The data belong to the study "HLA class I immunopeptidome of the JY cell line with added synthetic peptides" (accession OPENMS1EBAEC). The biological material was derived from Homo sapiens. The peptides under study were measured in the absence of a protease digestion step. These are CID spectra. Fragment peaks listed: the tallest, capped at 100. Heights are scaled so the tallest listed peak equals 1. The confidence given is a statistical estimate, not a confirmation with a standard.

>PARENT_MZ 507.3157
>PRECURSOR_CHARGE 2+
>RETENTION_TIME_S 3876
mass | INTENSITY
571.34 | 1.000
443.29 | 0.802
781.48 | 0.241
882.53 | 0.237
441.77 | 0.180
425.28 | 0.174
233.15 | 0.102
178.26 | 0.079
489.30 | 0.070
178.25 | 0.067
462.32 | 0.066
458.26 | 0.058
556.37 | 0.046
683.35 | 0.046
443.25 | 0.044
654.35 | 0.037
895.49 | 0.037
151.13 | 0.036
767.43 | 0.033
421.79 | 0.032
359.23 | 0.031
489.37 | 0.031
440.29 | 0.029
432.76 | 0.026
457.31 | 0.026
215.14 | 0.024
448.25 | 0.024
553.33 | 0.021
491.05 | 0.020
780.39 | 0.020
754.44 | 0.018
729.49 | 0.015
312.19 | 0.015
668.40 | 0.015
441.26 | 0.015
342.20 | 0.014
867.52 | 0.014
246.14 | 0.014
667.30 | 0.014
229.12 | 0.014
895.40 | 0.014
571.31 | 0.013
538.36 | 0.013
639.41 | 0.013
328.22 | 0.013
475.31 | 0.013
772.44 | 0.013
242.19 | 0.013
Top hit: KLSEIPLTL
Assignment confidence: 0.99
Alternative assignments: none found
Molecular formula: C47H84N10O14; Error: -0.0 ppm; Explained intensity: 79%; Protein's organism: Homo sapiens; Observed mass: 1012.617 Da; Stretches of unproven order: K1-L2, S3-E4
Peak labels: 233.15 (y2); 443.29 (y4); 556.37 (y5); 772.44 (y7); 242.19 (b2); 458.26 (b4); 571.34 (b5); 668.40 (b6); 781.48 (b7); 882.53 (b8); 441.77 (b8++); 215.14 (y2-H2O); 328.22 (y3-H2O); 425.28 (y4-H2O); 538.36 (y5-H2O); 754.44 (y7-H2O); 867.52 (y8-H2O); 312.19 (b3-NH3); 553.33 (b5-H2O); 432.76 (b8-H2O++); 443.25 (internal-LSEI)